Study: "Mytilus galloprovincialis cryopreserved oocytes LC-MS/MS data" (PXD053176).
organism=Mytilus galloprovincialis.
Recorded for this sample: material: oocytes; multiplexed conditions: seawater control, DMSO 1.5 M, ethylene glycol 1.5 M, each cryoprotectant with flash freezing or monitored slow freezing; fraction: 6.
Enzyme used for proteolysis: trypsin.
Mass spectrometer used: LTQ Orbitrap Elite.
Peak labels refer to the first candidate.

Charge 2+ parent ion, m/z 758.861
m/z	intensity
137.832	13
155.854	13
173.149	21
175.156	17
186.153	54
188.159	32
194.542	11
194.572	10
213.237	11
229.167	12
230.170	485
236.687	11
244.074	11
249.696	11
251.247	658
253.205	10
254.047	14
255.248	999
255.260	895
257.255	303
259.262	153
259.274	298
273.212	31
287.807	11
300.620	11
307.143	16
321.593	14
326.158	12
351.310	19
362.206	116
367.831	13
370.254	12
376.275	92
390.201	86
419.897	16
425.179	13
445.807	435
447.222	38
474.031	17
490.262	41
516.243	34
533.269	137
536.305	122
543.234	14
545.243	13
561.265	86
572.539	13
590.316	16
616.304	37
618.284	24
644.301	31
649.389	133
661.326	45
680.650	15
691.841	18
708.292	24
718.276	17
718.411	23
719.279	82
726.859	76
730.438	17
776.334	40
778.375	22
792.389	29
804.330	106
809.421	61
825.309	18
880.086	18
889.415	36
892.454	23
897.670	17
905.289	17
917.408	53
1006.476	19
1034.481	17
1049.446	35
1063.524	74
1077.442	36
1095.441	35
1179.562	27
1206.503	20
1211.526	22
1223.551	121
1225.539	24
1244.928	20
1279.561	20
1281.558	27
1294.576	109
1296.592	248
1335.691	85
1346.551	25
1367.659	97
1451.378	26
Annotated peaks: 376.275 y(1) +K[TMT6plex]; 536.305 y(2) +C[Carbamidomethyl]; 649.389 y(3) +L; 809.421 y(4) +C[Carbamidomethyl]; 390.201 b(1) +[TMT6plex]-C[Carbamidomethyl]; 447.222 b(2) +G; 561.265 b(3) +N; 792.389 y(4)-NH3; 892.454 y(5)-CH4SO; 1063.524 y(7)-CH4SO; 644.301 b(4)-CH4SO; 804.330 b(5)-CH4SO; 1077.442 b(7)-CH4SO; 362.206 a(1); 533.269 a(3); 726.859 prec-CH4SO++; 230.170 whole tag
Proposed peptide: [TMT6plex]-C[Carbamidomethyl]GNM[Oxidation]C[Carbamidomethyl]LC[Carbamidomethyl]K[TMT6plex]
Match probability: 0.90
Modified residues: a TMT 6/10/11-plex tag on the N-terminus, carbamidomethylation on C1, oxidation on M4, carbamidomethylation on C5, carbamidomethylation on C7 and a TMT 6/10/11-plex tag on K8
Bond coverage: 7 of 7
Species: Mytilus galloprovincialis
Observed mass: 1515.707 Da